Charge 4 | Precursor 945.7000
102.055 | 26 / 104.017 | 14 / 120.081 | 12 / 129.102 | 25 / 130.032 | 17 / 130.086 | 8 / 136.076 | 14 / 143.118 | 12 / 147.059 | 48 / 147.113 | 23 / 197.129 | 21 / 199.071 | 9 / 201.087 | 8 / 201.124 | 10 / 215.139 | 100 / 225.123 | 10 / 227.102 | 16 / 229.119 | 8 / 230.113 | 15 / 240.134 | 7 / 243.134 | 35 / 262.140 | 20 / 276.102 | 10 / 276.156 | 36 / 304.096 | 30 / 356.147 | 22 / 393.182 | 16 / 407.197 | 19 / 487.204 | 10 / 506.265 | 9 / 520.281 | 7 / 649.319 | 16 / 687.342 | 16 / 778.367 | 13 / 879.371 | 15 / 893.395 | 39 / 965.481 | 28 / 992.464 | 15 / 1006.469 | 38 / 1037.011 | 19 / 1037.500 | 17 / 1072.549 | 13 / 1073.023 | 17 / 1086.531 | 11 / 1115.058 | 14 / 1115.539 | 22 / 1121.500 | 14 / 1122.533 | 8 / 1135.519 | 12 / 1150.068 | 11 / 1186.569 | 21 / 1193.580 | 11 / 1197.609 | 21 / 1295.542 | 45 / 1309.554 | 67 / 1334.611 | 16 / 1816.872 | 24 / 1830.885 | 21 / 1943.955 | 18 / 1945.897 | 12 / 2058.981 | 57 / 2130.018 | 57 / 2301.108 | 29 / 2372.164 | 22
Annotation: -
Proposed sequence: no reliable match

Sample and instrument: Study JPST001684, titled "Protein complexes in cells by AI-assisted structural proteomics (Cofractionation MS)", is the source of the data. Biological source: Bacillus subtilis subsp. subtilis str. 168. The sample: strain: 168. Cleavage enzyme: trypsin. The measurements were made on Q Exactive.